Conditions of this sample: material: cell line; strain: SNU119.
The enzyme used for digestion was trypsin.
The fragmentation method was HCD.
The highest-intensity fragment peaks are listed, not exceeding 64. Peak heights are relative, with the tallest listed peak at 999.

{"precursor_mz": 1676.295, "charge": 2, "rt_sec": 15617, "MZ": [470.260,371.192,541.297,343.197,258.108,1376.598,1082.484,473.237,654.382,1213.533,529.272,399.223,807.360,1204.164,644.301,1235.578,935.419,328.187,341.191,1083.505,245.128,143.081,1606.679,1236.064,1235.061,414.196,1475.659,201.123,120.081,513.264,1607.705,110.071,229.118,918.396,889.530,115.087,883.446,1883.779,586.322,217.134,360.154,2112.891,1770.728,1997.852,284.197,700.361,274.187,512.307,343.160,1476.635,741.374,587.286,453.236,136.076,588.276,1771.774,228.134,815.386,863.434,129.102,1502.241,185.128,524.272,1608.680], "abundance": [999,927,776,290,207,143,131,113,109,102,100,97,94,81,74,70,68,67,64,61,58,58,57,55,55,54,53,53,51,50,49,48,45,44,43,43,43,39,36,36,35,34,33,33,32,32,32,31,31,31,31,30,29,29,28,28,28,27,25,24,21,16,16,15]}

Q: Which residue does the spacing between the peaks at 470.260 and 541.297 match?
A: The match is alanine (A): gap 71.037, residue mass 71.037.

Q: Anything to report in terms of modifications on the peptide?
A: Yes. The peptide carries the following: carbamylation on the N-terminus.

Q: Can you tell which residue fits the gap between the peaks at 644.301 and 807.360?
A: The gap amounts to 163.059; the matching residue is tyrosine (Y) at residue mass 163.063.

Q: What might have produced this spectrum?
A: [Carbamyl]-VDIVAINDPFIDLNYMVYMFQYDSTHGK - firm, 99%

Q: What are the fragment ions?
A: H immonium at 110.071, a1 at 115.087, F immonium at 120.081, y1-H2O at 129.102, Y immonium at 136.076, b1 at 143.081, internal AI at 185.128, internal DI-CO at 201.123, internal PF-CO at 217.134, internal IN at 228.134, internal DI at 229.118, internal PF at 245.128, b2 at 258.108, internal IVA at 284.197, internal DIV at 328.187, y3 at 341.191, internal IND at 343.160, a3 at 343.197, internal DPF at 360.154, b3 at 371.192, internal DIVA at 399.223, internal AIND at 414.196, b4 at 470.260, internal DPFI at 473.237, y5 at 529.272, b5 at 541.297, internal PFIDL at 586.322, y6 at 644.301, b6 at 654.382, internal PFIDLN at 700.361, y7 at 807.360, b8 at 883.446, y8-NH3 at 918.396, y8 at 935.419, y9 at 1082.484, y10 at 1213.533, y20²⁺ at 1235.061, y11 at 1376.598, y12 at 1475.659, y13 at 1606.679, y15 at 1883.779

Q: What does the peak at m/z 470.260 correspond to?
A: For m/z 470.260, the assignment is b4: the first 4 residues (VDIV), charge 1+.